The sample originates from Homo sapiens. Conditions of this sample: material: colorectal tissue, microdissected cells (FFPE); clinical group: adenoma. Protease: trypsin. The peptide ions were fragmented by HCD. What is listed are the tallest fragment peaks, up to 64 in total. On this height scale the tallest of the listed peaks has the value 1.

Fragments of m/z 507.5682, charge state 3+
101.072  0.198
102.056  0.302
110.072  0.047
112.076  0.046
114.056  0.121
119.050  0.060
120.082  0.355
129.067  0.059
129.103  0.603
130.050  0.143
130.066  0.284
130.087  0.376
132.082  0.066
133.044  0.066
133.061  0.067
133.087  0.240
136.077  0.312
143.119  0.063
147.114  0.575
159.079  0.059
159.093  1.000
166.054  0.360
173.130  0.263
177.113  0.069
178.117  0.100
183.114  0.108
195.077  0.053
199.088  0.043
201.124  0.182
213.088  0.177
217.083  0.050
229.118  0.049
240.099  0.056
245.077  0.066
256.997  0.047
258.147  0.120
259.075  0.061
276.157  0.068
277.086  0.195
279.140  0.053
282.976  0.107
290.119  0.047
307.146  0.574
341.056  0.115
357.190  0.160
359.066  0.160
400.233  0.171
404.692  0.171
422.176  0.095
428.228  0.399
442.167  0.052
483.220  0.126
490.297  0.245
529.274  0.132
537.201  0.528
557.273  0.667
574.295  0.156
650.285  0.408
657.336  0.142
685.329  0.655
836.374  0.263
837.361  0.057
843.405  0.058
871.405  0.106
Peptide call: REAAEQWLDDC(cam)K
How sure: 99%
PTMs: carbamidomethylation on C11; Chemical formula: C63H97N19O23S; Calculated monoisotopic mass: 1519.6725 Da; Error: +6.7 ppm; Cleavages seen: 9 of 11; From protein: Protein furry homolog-like (FRYL, O94915); Taxon: Homo sapiens; Precursor neutral mass: 1519.683 Da
Fragment ions: y1 147.11; y2 307.15; y3 422.18; y4 537.20; y5 650.29; y6 836.37; b3 357.19; b4 428.23; b5 557.27; b5²⁺ 279.14; b6 685.33; b7 871.41; y1-H2O 129.10; y1-NH3 130.09; y2-NH3 290.12; a4 400.23; a5 529.27; a6 657.34; int(LD-CO) 201.12; int(LD) 229.12; immonium Q 101.07; immonium E 102.06; immonium C(cam) 133.04; immonium W 159.09